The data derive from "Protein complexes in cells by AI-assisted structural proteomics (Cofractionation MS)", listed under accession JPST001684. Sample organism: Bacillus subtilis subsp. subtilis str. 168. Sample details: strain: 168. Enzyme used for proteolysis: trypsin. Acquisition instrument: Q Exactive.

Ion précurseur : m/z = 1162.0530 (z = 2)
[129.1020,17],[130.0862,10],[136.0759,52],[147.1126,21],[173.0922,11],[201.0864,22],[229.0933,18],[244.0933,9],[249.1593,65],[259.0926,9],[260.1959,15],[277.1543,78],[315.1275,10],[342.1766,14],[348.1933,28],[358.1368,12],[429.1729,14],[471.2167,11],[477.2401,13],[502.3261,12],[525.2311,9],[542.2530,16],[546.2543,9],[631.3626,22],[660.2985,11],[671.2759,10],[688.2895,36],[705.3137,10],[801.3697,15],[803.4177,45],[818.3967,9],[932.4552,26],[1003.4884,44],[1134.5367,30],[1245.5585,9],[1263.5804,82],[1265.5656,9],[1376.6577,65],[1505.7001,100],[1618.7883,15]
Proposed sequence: YLAENNIEIEMAEGDEELLK (99%)
Modifications: none
Theoretical neutral mass: 2322.0937 Da
Precursor error: -1.0 ppm
Matched intensity: 94%
Cleavages seen: 15 of 19
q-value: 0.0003
From protein: Aryl-phospho-beta-D-glucosidase BglH (bglH, P40740)
Observed mass: 2322.091 Da
Order not shown by the fragments: Y1-L2, G14-D15, E17-L18
Assigned peaks:
m/z 1505.7001: y(13)
m/z 1263.5804: y(11)
m/z 277.1543: b(2)
m/z 249.1593: a(2)
m/z 1376.6577: y(12)
m/z 136.0759: imm Y
m/z 803.4177: y(7)
m/z 1003.4884: y(9)
m/z 688.2895: b(6)-17
m/z 1134.5367: y(10)
m/z 348.1933: b(3)
m/z 932.4552: y(8)
m/z 631.3626: y(5)
m/z 201.0864: int AE
m/z 147.1126: y(1)
m/z 229.0933: int NN
m/z 129.1020: y(1)-18
m/z 1618.7883: y(14)
m/z 801.3697: b(7)-17
m/z 260.1959: y(2)
m/z 342.1766: int NNI
m/z 429.1729: int AENN
m/z 477.2401: b(4)
m/z 358.1368: int ENN
m/z 502.3261: y(4)
m/z 173.0922: int AE-28
m/z 471.2167: int ENNI
m/z 130.0862: y(1)-17
m/z 315.1275: int AEN
m/z 705.3137: b(6)
m/z 244.0933: int EN
m/z 259.0926: int EE
m/z 1245.5585: y(11)-18
m/z 818.3967: b(7)